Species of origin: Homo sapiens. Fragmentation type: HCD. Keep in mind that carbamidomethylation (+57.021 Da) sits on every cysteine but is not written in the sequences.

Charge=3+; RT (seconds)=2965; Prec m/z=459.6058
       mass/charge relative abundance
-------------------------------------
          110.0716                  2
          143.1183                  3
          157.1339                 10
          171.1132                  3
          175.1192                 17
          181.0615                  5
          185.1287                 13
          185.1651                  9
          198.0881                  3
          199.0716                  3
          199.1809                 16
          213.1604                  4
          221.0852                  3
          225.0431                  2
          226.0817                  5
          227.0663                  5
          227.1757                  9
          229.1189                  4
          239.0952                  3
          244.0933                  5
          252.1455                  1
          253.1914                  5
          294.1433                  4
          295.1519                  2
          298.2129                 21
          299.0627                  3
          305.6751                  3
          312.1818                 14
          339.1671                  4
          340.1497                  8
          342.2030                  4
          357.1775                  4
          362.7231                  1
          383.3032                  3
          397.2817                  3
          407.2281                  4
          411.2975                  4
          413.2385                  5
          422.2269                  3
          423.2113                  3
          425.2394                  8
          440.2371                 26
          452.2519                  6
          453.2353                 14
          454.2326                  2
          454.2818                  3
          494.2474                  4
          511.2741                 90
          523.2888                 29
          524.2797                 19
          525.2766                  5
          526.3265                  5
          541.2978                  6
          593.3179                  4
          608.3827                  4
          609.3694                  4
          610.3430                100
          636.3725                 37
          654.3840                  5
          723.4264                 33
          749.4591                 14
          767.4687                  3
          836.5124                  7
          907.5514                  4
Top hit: QDLLALIVAQHR
Confidence in the match: almost certain, 99%
Next best: nothing close
Explained intensity: 87% | Taxon: Homo sapiens | Neutral mass: 1375.796 Da
Explained peaks:
imm H 110.07
internal VA-CO 143.12
internal LA-CO 157.13
internal VA 171.11
y1 175.12
internal LA 185.13
internal IV-CO 185.17
internal LL-CO 199.18
internal IV 213.16
b2-H2O 226.08
b2-NH3 227.07
internal LL 227.18
internal DL 229.12
b2 244.09
y2-NH3 295.15
internal LLA 298.21
y5^2 305.68
y2 312.18
b3-H2O 339.17
b3-NH3 340.15
internal DLL 342.20
b3 357.18
internal ALIV 397.28
internal LLAL 411.30
internal DLLA 413.24
y3-H2O 422.23
y3-NH3 423.21
y3 440.24
b4-H2O 452.25
b4-NH3 453.24
y8^2 454.28
y4-NH3 494.25
y4 511.27
b5-H2O 523.29
b5 541.30
y5-NH3 593.32
y5 610.34
b6-H2O 636.37
b6 654.38
y6 723.43
b7-H2O 749.46
b7 767.47
y7 836.51
y8 907.55